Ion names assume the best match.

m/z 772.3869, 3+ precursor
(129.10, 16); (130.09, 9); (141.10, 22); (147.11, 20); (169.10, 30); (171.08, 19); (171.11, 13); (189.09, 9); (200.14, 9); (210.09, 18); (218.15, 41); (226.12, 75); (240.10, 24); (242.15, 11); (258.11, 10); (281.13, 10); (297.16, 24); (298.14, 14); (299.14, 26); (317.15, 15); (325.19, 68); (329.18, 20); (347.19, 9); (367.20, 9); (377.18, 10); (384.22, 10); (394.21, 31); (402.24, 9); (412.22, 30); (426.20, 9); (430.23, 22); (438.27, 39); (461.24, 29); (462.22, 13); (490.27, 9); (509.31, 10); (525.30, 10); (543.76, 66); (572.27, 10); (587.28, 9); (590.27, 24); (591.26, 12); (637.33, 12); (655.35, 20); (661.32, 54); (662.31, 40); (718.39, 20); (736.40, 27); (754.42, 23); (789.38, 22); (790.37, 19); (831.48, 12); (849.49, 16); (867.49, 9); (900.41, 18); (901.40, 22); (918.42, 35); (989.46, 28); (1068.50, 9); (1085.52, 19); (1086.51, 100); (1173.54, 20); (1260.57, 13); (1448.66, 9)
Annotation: y1-18 129.10 | y1-17 130.09 | int AP-28 141.10 | y1 147.11 | int AP 169.10 | int ST-18 171.08 | b2 171.11 | int ST 189.09 | y2-18 200.14 | y2 218.15 | int PQ 226.12 | int QQ[Deamidated] 258.11 | int APQ 297.16 | int GSTA 317.15 | int PQV 325.19 | y3-18 329.18 | y3 347.19 | a5 402.24 | b5-18 412.22 | int PAQQ[Deamidated] 426.20 | b5 430.23 | int PQVL 438.27 | y4 461.24 | int PQVLS 525.30 | y10^2 543.76 | y5-18 572.27 | y11^2 587.28 | b7-18 637.33 | b7 655.35 | y6 661.32 | b8-18 736.40 | y7 790.37 | b9-18 849.49 | b9 867.49 | y8-18 900.41 | y8-17 901.40 | y8 918.42 | y9 989.46 | y10-18 1068.50 | y10 1086.51 | y11 1173.54 | y12 1260.57 | y14 1448.66
Potential peptides:
1. LGSTAPQVLSTSSPAQQ[Deamidated]AENEAK (0.50)
2. LGSTAPQVLSTSSPAQQAEN[Deamidated]EAK (0.35)
3. LGSTAPQVLSTSSPAQ[Deamidated]QAENEAK (0.15)
Protein match: NSFL1 cofactor p47 (NSFL1C, Q9UNZ2)
Neutral mass: 2314.139 Da

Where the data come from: Sample origin: Homo sapiens. Protein cleavage by trypsin. Fragmentation type: HCD.